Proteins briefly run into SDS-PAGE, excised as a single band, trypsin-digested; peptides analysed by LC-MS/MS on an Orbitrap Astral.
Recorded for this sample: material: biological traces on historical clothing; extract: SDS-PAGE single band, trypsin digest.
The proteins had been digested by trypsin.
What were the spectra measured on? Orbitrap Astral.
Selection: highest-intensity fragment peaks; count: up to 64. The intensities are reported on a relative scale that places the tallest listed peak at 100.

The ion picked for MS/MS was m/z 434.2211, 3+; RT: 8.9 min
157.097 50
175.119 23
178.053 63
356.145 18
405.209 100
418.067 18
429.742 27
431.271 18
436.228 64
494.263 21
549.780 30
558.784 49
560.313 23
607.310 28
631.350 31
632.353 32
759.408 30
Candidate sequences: {"SPEEVQAEQKR": 0.99}
Modifications: none
Intensity explained: 72%
Precursor neutral mass: 1299.641 Da
Order taken from the database: Q9-K10
Annotation:
  175.119 y1
  431.271 y3
  560.313 y4
  631.350 y5
  759.408 y6
  429.742 y7^2
  494.263 y8^2
  558.784 y9^2
  607.310 y10^2
  405.209 y10^3
  549.780 y9-H2O^2
  157.097 a2
  356.145 int(PEE)